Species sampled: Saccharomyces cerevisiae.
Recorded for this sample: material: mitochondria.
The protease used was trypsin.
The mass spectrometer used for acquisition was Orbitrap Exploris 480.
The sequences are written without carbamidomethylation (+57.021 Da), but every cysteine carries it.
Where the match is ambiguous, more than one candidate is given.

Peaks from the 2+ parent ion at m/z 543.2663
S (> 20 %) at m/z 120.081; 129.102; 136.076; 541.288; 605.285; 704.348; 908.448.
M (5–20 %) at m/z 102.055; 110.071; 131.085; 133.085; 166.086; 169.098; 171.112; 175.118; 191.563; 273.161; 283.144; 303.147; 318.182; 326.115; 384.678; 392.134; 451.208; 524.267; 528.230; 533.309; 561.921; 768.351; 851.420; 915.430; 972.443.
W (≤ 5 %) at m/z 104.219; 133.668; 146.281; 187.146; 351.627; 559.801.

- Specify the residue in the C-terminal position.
  R = arginine.

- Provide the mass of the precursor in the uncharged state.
  Multiplying (m/z − 1.00728) by 2 gives a neutral mass of 1084.518 Da.

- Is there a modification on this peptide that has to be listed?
  Yes, modified as follows: oxidation on M7.

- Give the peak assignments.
  y1 +R at 175.12, y4 +PWM[+15.9949] at 605.29, y4(2+) at 303.15, y5 +Y at 768.35, y5(2+) at 384.68, y6 +F at 915.43, y7 +G at 972.44, b2 +LG at 171.11, b3 +F at 318.18, y4-CH4SO at 541.29, y5-CH4SO at 704.35, y6-CH4SO at 851.42, y7-CH4SO at 908.45, Imm-F at 120.08, Imm-Y at 136.08

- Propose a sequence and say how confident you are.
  {"LGFYPWM[+15.9949]R": 0.99}

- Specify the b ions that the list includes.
  b2 and b3.

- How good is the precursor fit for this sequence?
  The error is +1.5 ppm, given a calculated m/z of 543.2655.

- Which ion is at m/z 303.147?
  The ion observed at m/z 303.147 is y4(2+). It represents the last 4 residues (PWMR), charge 2+.

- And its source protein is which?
  Small ribosomal subunit protein uS13m (SWS2, P53937), residues 39 to 46.